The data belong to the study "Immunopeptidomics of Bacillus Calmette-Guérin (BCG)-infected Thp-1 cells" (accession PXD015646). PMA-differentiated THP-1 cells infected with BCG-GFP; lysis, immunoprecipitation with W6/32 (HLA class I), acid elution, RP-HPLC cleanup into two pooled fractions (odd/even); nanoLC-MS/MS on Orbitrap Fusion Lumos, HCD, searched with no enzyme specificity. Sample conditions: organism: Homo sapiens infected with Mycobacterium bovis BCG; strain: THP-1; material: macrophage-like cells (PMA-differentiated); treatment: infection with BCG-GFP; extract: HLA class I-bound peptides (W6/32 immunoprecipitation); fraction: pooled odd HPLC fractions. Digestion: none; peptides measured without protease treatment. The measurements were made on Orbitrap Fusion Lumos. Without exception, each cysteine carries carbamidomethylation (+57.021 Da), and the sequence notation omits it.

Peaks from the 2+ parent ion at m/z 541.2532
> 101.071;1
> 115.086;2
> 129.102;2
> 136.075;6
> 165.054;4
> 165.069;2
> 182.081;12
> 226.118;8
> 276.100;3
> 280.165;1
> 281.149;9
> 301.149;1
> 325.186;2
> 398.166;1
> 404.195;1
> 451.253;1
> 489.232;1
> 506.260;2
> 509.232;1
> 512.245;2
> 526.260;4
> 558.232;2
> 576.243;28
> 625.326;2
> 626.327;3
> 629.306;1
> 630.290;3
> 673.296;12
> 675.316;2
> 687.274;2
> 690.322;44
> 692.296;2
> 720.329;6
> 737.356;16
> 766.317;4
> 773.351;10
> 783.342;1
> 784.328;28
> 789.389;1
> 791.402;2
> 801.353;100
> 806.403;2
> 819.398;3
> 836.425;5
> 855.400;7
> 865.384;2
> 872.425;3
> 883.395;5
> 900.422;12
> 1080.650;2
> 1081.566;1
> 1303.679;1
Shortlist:
* M(ox)QKGDPQVY: 0.99
Explained intensity: 70%
Backbone bonds with an ion: 6 of 8
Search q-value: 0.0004
Protein match: Eukaryotic translation initiation factor 3 subunit L (EIF3L, Q9Y262)
Neutral mass: 1080.492 Da
Identified fragments: b7 at 801.353; b7-NH3 at 784.328; b5 at 576.243; b7-CH4SO at 737.356; b6 at 673.296; b8 at 900.422; y1 at 182.081; y2 at 281.149; int. PQ at 226.118; Y immonium at 136.075; b8-NH3 at 883.395; b8-CH4SO at 836.425; b2 at 276.100; a8 at 872.425; b5-CH4SO at 512.245; y4 at 506.260; b5-H2O at 558.232; int. PQV at 325.186; y7 at 806.403; y4-NH3 at 489.232; Q immonium at 101.071; int. KGD at 301.149; b3 at 404.195; b7-H2O at 783.342; int. GDPQ at 398.166